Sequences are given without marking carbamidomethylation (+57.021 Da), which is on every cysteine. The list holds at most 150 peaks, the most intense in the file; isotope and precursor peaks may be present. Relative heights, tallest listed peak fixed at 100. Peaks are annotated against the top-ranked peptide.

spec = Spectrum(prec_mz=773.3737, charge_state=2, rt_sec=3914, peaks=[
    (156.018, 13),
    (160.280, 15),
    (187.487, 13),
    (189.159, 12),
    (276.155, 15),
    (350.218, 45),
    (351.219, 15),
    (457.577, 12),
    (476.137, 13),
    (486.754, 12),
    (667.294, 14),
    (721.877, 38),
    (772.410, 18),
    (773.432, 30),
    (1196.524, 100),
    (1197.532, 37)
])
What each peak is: 276.16 y2; 1196.52 y10; 667.29 y11++; 350.22 b3; 351.22 b3 M+1; 1197.53 y10 M+1
Peptide call: IVHPDTSYDELEK (90%)
PTMs: none | Chemical formula: C68H104N16O25 | Calculated mass: 1544.7359 Da | Precursor mass error: -1.9 ppm | Intensity explained: 56% | Taxon: Aquifex aeolicus | Neutral mass: 1544.733 Da | Order taken from the database: I1-V2, P4-L11, E12-K13

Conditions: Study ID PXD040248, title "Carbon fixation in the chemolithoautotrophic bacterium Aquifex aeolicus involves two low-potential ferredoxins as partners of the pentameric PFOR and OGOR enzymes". The sample was obtained from Aquifex aeolicus. The enzyme used for digestion was trypsin. The instrument in this experiment was Q Exactive; ions were fragmented by HCD.